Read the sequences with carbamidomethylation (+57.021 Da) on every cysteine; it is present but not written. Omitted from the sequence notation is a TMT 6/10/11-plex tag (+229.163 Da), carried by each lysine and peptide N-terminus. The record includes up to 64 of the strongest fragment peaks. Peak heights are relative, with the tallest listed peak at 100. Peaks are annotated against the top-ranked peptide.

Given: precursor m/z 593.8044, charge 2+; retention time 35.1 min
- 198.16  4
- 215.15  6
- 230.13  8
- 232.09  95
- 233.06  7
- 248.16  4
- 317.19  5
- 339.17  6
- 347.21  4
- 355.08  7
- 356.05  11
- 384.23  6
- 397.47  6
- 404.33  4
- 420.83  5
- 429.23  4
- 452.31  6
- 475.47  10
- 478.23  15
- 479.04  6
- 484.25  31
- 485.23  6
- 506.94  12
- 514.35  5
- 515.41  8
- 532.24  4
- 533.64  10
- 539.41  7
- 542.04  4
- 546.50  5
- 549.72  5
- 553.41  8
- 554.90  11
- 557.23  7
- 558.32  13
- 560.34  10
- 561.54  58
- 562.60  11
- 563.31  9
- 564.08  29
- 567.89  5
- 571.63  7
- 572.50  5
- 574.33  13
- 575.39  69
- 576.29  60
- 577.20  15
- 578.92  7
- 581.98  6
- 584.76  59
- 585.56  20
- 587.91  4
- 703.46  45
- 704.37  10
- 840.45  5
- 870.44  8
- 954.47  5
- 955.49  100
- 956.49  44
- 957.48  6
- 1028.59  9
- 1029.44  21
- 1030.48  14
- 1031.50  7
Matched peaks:
y2 +GR 232.09
y3 +D 347.21
y4 +H 484.25
y8 870.44
b1 +S 317.19
b2 +S 404.33
b3 +A 475.47
b4 +V 574.33
b5 +E 703.46
b6 +H 840.45
b7 +D 955.49
b7 2+ 478.23
b8 2+ +G 506.94
y2-NH3 215.15
p-H2O 2+ 584.76
y4 iso1 485.23
b5 iso1 704.37
b7 iso1 956.49
Likeliest peptide: SSAVEHDGR - high, 99%
Mods: only the fixed ones
Elemental formula: C45[13C]4H80N15[15N]O18
Backbone bonds with an ion: 8 of 8
Organism: Homo sapiens
Precursor neutral mass: 1185.594 Da
Residues whose order the peaks leave open: none

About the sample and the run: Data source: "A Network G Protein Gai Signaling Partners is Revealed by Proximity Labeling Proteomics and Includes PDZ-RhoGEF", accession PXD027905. Sampled organism(s): Homo sapiens. Enzymatic digestion was performed using trypsin. Measured on Orbitrap Fusion (CID). Fragment tolerance: 0.5 m/z.